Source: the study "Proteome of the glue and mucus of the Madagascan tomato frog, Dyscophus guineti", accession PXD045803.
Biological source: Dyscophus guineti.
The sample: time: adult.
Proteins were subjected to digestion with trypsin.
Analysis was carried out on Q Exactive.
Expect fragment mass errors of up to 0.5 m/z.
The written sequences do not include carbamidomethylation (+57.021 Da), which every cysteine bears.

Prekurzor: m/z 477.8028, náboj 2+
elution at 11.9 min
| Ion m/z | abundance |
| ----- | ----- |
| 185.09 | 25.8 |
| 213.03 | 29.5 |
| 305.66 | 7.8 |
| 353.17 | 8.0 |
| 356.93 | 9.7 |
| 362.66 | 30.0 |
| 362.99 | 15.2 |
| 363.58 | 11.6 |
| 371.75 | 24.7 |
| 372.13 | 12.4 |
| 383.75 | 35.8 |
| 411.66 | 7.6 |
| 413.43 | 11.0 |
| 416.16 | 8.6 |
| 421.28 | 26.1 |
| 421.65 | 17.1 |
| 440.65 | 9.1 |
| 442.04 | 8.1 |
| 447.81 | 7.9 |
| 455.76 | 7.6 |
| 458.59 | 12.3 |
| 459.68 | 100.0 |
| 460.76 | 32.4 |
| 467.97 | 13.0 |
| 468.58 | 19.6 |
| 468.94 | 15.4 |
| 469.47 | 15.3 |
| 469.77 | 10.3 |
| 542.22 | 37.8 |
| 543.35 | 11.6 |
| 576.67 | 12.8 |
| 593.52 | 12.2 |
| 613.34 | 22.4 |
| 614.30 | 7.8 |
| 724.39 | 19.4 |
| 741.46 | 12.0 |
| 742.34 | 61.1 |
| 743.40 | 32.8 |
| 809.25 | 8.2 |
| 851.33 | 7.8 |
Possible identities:
  IVEAGKPLK (0.99)
PTMs: none
Calculated mass: 953.5910 Da
Precursor error: +0.1 ppm
Intensity explained: 42%
Backbone bonds with an ion: 5 of 8
Protein match: PRIT domain-containing protein (A0AAU7BBB6)
Fragment annotation:
a2 185.09
b2 213.03
y3 356.93
y7(2+) 371.75
y8(2+) 421.28
precursor-H2O(2+) 468.58
y5 542.22
y5 iso1 543.35
y6 613.34
y6 iso1 614.30
y7-H2O 724.39
y7 742.34
y7 iso1 743.40